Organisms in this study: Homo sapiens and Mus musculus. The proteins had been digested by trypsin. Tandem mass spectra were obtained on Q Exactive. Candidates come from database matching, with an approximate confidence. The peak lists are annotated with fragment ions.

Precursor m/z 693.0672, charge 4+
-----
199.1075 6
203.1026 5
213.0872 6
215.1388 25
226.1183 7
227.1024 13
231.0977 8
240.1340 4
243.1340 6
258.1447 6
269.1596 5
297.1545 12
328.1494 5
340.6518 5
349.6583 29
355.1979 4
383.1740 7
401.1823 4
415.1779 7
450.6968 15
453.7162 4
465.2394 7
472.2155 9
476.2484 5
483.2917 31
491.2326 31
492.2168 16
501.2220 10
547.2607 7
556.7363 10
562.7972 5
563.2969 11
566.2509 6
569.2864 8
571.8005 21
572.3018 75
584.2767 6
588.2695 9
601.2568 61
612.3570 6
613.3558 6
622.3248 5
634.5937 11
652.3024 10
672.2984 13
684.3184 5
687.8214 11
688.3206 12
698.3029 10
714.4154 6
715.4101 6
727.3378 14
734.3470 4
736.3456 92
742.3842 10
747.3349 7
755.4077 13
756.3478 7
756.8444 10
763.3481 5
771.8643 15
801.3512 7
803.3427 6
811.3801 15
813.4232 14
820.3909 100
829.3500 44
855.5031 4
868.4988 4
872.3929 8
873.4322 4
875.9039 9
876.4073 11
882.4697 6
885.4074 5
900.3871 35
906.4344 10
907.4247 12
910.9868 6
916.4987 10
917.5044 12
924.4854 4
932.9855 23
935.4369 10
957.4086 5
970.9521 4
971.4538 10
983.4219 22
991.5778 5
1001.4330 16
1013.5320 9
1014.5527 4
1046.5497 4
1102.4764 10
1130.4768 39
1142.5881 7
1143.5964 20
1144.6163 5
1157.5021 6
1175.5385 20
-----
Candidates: no confident match
Precursor neutral mass: 2768.240 Da